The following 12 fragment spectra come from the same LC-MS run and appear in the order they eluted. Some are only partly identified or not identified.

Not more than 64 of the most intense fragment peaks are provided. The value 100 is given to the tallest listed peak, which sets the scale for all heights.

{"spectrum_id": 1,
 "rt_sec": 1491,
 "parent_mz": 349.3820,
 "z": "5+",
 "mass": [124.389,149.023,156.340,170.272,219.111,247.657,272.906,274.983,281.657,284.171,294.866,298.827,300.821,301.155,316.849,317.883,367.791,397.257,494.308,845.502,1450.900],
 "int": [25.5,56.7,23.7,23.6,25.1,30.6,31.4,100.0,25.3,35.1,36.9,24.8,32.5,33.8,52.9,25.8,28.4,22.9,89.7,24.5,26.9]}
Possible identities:
  AFHLHNQPDTSPLHK selected as M+1 | very likely
Formula: C78H116N24O22
Matched intensity: 29%
What each peak is: b2 = 219.111, y4 2+ = 247.657, y2 = 284.171, y8 3+ = 298.827, y3 = 397.257, y4 = 494.308

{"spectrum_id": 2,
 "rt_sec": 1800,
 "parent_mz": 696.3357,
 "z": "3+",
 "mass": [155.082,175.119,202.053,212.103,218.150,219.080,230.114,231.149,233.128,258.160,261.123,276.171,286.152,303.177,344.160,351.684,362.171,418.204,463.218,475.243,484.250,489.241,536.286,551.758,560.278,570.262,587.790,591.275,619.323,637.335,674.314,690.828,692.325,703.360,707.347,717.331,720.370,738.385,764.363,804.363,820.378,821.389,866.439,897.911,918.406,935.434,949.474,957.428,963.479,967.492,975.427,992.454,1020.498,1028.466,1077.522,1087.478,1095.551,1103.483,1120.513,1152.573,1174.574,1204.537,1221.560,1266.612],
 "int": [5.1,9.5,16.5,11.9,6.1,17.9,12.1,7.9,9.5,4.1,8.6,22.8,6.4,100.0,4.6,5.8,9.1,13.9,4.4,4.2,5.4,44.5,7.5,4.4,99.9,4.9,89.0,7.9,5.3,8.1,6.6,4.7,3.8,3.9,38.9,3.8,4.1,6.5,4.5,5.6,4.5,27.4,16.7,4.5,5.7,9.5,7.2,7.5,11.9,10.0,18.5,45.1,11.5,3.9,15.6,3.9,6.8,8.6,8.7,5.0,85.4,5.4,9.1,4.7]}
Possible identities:
  KFPYTTQTQGNNFAADQR | near certain
Formula: C91H135N27O30
Matched intensity: 68%
What each peak is: y1 = 175.119, int(TQ-H2O) = 212.103, int(TQ) = 230.114, int(PY-CO) = 233.128, b2-H2O = 258.160, int(PY) = 261.123, b2 = 276.171, y2-NH3 = 286.152, y2 = 303.177, int(PYT-H2O) = 344.160, int(PYT) = 362.171, y3 = 418.204, int(PYTT) = 463.218, b8-H2O 2+ = 475.243, b8 2+ = 484.250, y4 = 489.241, b4 = 536.286, y10-H2O 2+ = 551.758, y5 = 560.278, int(PYTTQ) = 591.275, b5-H2O = 619.323, b5 = 637.335, b12 2+ = 690.828, int(PYTTQT) = 692.325, y6 = 707.347, y13-NH3 2+ = 717.331, b6-H2O = 720.370, b6 = 738.385, b13 2+ = 764.363, y7-NH3 = 804.363, y7 = 821.389, b7 = 866.439, y16-NH3 2+ = 897.911, y8-NH3 = 918.406, y8 = 935.434, b8-H2O = 949.474, b8 = 967.492, y9-NH3 = 975.427, y9 = 992.454, b9 = 1095.551, y10-NH3 = 1103.483, y10 = 1120.513, b10 = 1152.573, y11-NH3 = 1204.537, y11 = 1221.560, b11 = 1266.612

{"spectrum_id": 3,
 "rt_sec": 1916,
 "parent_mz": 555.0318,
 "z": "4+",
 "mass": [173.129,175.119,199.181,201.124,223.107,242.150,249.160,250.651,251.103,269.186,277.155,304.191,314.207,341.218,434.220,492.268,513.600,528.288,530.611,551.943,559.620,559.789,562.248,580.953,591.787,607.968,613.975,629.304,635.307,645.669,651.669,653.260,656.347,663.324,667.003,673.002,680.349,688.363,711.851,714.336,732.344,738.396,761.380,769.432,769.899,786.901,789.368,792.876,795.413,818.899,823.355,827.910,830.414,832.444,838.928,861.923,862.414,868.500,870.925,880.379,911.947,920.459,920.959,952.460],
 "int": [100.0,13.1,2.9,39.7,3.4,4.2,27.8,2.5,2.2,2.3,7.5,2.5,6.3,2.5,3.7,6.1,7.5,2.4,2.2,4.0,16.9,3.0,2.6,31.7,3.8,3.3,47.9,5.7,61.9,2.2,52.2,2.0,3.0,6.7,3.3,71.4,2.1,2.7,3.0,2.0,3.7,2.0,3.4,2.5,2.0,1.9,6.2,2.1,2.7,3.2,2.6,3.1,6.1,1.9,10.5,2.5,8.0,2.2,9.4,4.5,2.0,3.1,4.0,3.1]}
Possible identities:
  SLLYSDVTRPGGNM(ox)YTTR(me)R | long shot
What each peak is: a2 = 173.129, y1 = 175.119, b2 = 201.124, int(YS-CO) = 223.107, int(LY-CO) = 249.160, int(YS) = 251.103, int(LY) = 277.155, b3 = 314.207, y13 3+ = 513.600, y14 3+ = 551.943, y10-CH4SO 2+ = 559.789, y15 3+ = 580.953, y10 2+ = 591.787, y16 3+ = 635.307, y17 3+ = 673.002, y12-NH3 2+ = 711.851, y13-NH3 2+ = 761.380, y13 2+ = 769.899, y14-NH3 2+ = 818.899, y15-CH4SO 2+ = 838.928, y15-H2O 2+ = 861.923, y15-NH3 2+ = 862.414, y15 2+ = 870.925, y16-CH4SO 2+ = 920.459, y16-CH4SO 2+ isotope = 920.959, y16 2+ = 952.460

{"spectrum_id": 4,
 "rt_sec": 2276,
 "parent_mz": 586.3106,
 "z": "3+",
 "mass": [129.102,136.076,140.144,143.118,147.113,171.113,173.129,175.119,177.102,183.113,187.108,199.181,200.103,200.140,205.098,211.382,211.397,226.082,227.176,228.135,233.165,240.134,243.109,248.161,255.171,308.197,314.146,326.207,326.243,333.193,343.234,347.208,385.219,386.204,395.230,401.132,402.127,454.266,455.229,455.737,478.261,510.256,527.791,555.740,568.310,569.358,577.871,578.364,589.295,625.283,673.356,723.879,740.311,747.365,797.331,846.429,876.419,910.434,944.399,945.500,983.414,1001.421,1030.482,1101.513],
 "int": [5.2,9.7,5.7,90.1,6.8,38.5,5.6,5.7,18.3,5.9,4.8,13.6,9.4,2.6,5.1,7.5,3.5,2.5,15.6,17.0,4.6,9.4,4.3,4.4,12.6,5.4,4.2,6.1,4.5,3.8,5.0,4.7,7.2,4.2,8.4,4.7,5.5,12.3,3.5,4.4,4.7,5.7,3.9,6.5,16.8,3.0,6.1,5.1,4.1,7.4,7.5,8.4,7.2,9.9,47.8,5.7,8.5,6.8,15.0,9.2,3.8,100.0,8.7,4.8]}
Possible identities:
  (+26)-VGGATYQVPMEVRPAR | long shot
What each peak is: imm(Y) = 136.076, y1 = 175.119, b2 = 183.113, b3 = 240.134, y8 2+ = 478.261, y9 2+ = 527.791, y11 2+ = 673.356, y12 2+ = 723.879

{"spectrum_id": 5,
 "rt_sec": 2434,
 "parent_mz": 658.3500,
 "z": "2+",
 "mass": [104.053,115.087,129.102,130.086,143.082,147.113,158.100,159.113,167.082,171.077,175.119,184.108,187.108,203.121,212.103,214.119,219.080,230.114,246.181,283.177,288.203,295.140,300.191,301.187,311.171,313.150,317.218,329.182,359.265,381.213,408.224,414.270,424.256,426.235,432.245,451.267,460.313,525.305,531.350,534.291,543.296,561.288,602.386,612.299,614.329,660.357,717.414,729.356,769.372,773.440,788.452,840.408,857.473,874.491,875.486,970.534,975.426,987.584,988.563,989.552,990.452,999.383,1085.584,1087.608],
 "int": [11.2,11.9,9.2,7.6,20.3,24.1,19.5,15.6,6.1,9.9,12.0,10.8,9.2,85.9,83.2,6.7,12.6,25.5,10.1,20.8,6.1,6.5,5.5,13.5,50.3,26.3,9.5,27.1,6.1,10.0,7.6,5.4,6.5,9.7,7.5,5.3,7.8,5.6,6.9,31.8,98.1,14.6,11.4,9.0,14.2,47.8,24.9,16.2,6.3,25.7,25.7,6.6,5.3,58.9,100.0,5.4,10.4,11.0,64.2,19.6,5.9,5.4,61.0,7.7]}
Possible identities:
  MVPNTIVEDAVK | near certain
Formula: C57H98N14O19S
Matched intensity: 48%
What each peak is: imm(M) = 104.053, y1-H2O = 129.102, y1-NH3 = 130.086, y1 = 147.113, a2 = 203.121, y2 = 246.181, int(PNT-H2O) = 295.140, y3-NH3 = 300.191, int(VPN) = 311.171, int(PNT) = 313.150, y3 = 317.218, int(NTI) = 329.182, int(PNTI) = 426.235, y4 = 432.245, int(PNTIV) = 525.305, y10-H2O 2+ = 534.291, y10 2+ = 543.296, y5 = 561.288, y6 = 660.357, y7 = 773.440, y8 = 874.491, y10 = 1085.584

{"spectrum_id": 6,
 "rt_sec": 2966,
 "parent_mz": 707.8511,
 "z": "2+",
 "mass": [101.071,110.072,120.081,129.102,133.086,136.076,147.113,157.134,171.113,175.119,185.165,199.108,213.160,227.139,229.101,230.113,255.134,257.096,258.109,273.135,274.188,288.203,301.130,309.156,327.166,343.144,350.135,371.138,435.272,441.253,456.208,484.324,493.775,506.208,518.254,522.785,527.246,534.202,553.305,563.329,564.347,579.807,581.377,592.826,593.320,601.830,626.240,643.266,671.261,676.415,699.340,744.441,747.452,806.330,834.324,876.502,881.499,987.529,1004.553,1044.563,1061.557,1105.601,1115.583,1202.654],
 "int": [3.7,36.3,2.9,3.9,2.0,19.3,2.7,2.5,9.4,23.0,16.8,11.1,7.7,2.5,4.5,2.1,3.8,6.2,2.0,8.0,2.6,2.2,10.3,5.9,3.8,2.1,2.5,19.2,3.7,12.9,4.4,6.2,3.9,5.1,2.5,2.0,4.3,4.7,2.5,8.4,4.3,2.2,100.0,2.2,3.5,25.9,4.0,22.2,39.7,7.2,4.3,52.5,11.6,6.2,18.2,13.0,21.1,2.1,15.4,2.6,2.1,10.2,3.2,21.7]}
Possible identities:
  C(pyrocam)LNYHYPPIVR | likely
What each peak is: imm(H) = 110.072, imm(Y) = 136.076, y1 = 175.119, int(IV-CO) = 185.165, int(IV) = 213.160, a2 = 229.101, b2 = 257.096, int(YH-CO) = 273.135, y2 = 274.188, int(YH) = 301.130, a3 = 343.144, b3 = 371.138, y7 2+ = 441.253, y4 = 484.324, b8-NH3 2+ = 506.208, y8 2+ = 522.785, b4 = 534.202, y5-NH3 = 564.347, y9 2+ = 579.807, y5 = 581.377, a5 = 643.266, b5 = 671.261, p-NH3 2+ = 699.340, y6 = 744.441, a6 = 806.330, b6 = 834.324, y7 = 881.499, y8 = 1044.563

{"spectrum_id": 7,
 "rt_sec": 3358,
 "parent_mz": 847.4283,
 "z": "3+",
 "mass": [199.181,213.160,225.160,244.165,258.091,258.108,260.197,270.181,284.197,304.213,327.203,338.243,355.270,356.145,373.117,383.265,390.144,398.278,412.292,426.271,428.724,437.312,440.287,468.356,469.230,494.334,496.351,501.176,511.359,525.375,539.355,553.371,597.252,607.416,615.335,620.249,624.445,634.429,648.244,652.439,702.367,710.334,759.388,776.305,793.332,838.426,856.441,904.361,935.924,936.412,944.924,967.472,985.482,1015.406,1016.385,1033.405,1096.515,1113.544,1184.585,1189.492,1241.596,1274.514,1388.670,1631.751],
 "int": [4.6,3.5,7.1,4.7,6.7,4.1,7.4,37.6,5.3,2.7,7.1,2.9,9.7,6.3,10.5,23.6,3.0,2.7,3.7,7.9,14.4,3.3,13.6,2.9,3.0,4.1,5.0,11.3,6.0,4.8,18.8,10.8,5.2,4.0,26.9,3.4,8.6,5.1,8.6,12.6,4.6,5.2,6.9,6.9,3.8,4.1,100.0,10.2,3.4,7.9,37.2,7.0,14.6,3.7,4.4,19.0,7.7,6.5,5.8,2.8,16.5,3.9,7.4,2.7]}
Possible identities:
  GLVIIGVPC(cam)N(deam)QFGAQEPGSPEEIK | very likely
  GLVIIGVPC(cam)NQ(deam)FGAQEPGSPEEIK | long shot
The site of the modification is ambiguous.
Formula: C112H178N28O37S
Matched intensity: 75%
What each peak is, assuming the first: int(LV) = 213.160, int(PC(cam)) = 258.091, int(QE) = 258.108, y2 = 260.197, b3 = 270.181, int(IIG) = 284.197, a4 = 355.270, int(PEE) = 356.145, int(PC(cam)N(deam)) = 373.117, b4 = 383.265, y8 2+ = 428.724, a5 = 468.356, int(PEEI) = 469.230, b5 = 496.351, int(PC(cam)N(deam)Q) = 501.176, a6 = 525.375, b6 = 553.371, int(PGSPEE) = 597.252, y5 = 615.335, a7 = 624.445, b7-H2O = 634.429, int(PC(cam)N(deam)QF) = 648.244, b7 = 652.439, y6 = 702.367, y7 = 759.388, y8-H2O = 838.426, y8 = 856.441, y17-H2O 2+ = 935.924, y17-NH3 2+ = 936.412, y17 2+ = 944.924, y9-H2O = 967.472, y9 = 985.482, y10-NH3 = 1096.515, y10 = 1113.544, y11 = 1184.585, y12 = 1241.596, y13 = 1388.670, y15 = 1631.751

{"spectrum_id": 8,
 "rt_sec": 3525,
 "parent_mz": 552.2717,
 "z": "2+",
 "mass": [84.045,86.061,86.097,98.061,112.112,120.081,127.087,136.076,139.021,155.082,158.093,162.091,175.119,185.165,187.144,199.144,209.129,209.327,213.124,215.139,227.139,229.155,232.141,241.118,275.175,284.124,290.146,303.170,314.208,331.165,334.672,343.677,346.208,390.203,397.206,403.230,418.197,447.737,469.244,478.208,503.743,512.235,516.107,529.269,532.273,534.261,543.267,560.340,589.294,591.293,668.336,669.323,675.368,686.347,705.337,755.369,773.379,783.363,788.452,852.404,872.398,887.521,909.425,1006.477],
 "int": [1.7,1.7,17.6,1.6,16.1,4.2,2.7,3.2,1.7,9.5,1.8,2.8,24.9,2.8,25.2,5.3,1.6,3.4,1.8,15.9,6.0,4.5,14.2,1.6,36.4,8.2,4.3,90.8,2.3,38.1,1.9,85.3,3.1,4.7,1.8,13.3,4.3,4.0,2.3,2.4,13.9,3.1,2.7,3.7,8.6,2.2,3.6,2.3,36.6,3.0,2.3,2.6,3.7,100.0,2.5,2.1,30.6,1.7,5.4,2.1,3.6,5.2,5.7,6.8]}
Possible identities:
  PPGFNLMDGR | very likely
Formula: C48H74N14O14S
Matched intensity: 15%
What each peak is: imm(L/I) = 86.097, imm(F) = 120.081, y1-NH3 = 158.093, y1 = 175.119, y2 = 232.141, y4 = 478.208, y9 2+ = 503.743, p-H2O 2+ = 543.267, y5 = 591.293, y6 = 705.337, y7 = 852.404, b8 = 872.398, y8 = 909.425, y9 = 1006.477

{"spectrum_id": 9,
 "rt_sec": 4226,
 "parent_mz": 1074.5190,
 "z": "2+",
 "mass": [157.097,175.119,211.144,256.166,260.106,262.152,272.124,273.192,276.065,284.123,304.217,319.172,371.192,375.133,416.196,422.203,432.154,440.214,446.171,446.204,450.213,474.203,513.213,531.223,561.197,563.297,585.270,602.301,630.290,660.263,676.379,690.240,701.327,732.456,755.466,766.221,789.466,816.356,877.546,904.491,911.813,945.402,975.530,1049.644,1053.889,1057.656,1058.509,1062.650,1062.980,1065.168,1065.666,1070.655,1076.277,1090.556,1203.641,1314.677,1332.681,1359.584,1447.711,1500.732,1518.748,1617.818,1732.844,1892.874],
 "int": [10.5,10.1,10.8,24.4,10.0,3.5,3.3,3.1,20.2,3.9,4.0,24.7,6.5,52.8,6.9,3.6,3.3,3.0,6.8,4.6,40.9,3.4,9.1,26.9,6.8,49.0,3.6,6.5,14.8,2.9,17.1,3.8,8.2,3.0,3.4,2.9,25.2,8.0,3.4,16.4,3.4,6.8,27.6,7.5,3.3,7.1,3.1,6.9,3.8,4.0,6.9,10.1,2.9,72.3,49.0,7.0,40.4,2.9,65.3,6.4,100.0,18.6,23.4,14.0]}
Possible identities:
  GVVC(cam)DVAN(deam)EIDADLIIMGSR | near certain
Formula: C89H150N24O33S2
Matched intensity: 86%
What each peak is: b2 = 157.097, y1 = 175.119, b3 = 256.166, int(VC(cam)) = 260.106, y2 = 262.152, int(C(cam)D) = 276.065, y3 = 319.172, int(VC(cam)D) = 375.133, b4 = 416.196, int(C(cam)DVA) = 446.171, y4 = 450.213, int(VVC(cam)D) = 474.203, b5-H2O = 513.213, b5 = 531.223, y5 = 563.297, a6 = 602.301, b6 = 630.290, y6 = 676.379, b7 = 701.327, y7 = 789.466, b8 = 816.356, y8 = 904.491, b9 = 945.402, y9 = 975.530, y10 = 1090.556, y11 = 1203.641, y12-H2O = 1314.677, y12 = 1332.681, b13 = 1359.584, y13 = 1447.711, y14-H2O = 1500.732, y14 = 1518.748, y15 = 1617.818, y16 = 1732.844, y17 = 1892.874

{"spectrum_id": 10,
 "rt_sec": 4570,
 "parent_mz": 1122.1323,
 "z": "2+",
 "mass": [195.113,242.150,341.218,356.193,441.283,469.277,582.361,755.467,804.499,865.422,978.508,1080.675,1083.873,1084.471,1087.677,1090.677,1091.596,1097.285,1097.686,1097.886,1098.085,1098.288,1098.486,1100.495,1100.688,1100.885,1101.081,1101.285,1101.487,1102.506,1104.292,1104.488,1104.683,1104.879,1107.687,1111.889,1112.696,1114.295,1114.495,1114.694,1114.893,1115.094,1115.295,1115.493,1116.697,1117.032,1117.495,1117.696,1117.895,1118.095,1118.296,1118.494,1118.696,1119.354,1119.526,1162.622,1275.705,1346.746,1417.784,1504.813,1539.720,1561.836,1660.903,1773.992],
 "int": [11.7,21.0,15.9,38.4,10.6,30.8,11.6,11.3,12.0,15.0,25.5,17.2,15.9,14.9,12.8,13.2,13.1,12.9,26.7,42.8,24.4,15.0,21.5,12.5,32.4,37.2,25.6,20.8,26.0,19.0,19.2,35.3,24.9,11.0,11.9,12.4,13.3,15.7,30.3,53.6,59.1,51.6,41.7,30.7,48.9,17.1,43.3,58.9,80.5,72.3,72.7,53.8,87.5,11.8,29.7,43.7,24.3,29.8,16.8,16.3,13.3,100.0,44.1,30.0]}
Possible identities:
  LQNILVGSAAIAILNQLYGDR selected as M+1 | near certain
Formula: C100H168N28O30
Matched intensity: 25%
What each peak is: b2 = 242.150, int(NIL) = 341.218, b3 = 356.193, a4 = 441.283, b4 = 469.277, b5 = 582.361, y7 = 865.422, y8 = 978.508, y10 = 1162.622, y11 = 1275.705, y12 = 1346.746, y13 = 1417.784, y14 = 1504.813, y15 = 1561.836, y16 = 1660.903, y17 = 1773.992

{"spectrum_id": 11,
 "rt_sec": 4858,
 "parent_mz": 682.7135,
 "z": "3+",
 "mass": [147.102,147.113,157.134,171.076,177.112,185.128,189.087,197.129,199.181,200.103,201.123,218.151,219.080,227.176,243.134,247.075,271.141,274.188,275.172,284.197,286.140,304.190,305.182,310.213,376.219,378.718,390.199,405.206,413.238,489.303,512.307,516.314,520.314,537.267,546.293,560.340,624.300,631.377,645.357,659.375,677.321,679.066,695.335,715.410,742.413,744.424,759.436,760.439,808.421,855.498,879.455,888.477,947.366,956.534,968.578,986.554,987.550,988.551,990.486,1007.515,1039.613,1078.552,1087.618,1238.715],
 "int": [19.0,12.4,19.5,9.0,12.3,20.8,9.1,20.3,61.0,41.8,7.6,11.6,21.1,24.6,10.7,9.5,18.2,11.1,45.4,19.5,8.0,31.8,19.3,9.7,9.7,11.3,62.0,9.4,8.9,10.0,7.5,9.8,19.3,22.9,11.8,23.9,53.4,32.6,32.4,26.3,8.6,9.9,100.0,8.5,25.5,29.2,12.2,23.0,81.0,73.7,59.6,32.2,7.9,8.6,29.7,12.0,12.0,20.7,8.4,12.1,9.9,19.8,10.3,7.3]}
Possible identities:
  LLGLDFPVIAQAIASFN(deam)GAK | near certain
Formula: C96H152N22O27
Matched intensity: 65%
What each peak is: y1 = 147.113, int(IA-CO) = 157.134, int(IA) = 185.128, int(PV) = 197.129, a2 = 199.181, int(AQ) = 200.103, y2-NH3 = 201.123, y2 = 218.151, b2 = 227.176, int(AQA) = 271.141, y3 = 275.172, b3 = 284.197, int(GLD) = 286.140, int(PVI) = 310.213, y4 = 390.199, b5 = 512.307, y5 = 537.267, y6 = 624.300, a6 = 631.377, b6 = 659.375, y7-H2O = 677.321, y7 = 695.335, y8 = 808.421, b8 = 855.498, y9 = 879.455, b9 = 968.578, y10-NH3 = 990.486, y10 = 1007.515, b10 = 1039.613, y11 = 1078.552, b12 = 1238.715

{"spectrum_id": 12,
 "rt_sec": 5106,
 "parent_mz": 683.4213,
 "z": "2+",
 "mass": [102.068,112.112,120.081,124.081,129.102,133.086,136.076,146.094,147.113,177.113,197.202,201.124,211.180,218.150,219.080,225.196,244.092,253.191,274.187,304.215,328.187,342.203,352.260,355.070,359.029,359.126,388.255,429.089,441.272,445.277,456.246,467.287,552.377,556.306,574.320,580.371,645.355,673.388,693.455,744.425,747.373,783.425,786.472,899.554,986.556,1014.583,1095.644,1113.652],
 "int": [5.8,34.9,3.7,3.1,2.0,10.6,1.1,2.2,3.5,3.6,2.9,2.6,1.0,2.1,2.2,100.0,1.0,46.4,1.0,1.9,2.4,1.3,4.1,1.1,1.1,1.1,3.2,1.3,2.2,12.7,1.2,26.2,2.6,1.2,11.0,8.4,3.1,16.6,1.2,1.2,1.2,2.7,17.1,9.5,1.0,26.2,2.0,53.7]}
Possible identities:
  (+26)-LIVDLIVEGGLAK | likely
What each peak is: a1 = 112.112, y1-H2O = 129.102, y1 = 147.113, y2-NH3 = 201.124, y2 = 218.150, a2 = 225.196, int(EGG) = 244.092, b2 = 253.191, int(IVD) = 328.187, int(DLI) = 342.203, b3 = 352.260, y4 = 388.255, y9-H2O 2+ = 441.272, y5 = 445.277, b4 = 467.287, a5 = 552.377, y6-H2O = 556.306, y6 = 574.320, b5 = 580.371, y7 = 673.388, b6 = 693.455, y8 = 786.472, y9 = 899.554, y10 = 1014.583, y11-H2O = 1095.644, y11 = 1113.652

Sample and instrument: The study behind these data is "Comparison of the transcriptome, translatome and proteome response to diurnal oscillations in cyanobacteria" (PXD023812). The analysed material came from Synechocystis sp. PCC 6803 substr. GT-I. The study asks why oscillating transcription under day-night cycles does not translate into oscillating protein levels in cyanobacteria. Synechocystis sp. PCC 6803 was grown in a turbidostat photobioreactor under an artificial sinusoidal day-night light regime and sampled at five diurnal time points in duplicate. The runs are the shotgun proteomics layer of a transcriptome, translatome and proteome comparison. Sample details: strain: PCC 6803 substrain GT-I; material: cells; medium: BG-11; setting: turbidostat photobioreactor, artificial day-night light regime, 7% CO2. Peptides were produced with trypsin as the protease. Which instrument and fragmentation? Q Exactive HF and HCD.